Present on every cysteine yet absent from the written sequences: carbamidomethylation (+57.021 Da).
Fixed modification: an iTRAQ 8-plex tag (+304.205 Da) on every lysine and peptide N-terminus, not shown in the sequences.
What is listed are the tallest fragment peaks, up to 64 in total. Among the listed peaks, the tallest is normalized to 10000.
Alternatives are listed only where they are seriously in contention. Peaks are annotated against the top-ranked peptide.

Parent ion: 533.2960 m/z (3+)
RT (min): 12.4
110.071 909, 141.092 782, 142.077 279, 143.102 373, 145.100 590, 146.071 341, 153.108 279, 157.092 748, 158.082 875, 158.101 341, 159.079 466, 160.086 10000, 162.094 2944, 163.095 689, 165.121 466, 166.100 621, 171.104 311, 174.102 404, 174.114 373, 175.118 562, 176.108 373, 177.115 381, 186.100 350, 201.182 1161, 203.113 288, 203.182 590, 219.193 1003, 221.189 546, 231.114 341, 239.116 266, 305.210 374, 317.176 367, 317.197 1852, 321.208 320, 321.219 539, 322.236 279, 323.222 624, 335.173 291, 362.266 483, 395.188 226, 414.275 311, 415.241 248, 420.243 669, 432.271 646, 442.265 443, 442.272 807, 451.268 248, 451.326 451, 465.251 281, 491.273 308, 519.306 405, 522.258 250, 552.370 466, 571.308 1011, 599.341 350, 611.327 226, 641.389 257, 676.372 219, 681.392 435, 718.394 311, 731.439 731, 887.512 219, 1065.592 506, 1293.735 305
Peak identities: 451.326 -> y1; 552.370 -> y2; 442.272 -> b1; 571.308 -> b2; 718.394 -> b3; 414.275 -> a1; 110.071 -> imm. H
Peptide candidates:
1. HEFQAETK, 90%
Mods: only the fixed ones
Theoretical neutral mass: 1596.8721 Da
Precursor error: -3.7 ppm
Share of listed intensity explained: 10%
Bonds covered: 5 of 7
Taxon: Mus musculus
Neutral mass: 1596.866 Da

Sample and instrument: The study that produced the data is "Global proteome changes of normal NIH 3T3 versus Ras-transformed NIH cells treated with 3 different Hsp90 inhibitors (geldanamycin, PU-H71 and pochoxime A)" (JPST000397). The sample was taken from Mus musculus. Sample details: material: cultured fibroblast cells; time: 24 h treatment; medium: DMEM with 10% fetal bovine serum; mixed in run: normal NIH-3T3 and Ras-transformed NIH-3T3 cells treated with vehicle (DMSO), geldanamycin, PU-H71 or pochoxime A. Digestion of the proteins employed trypsin. The data come from TripleTOF 5600.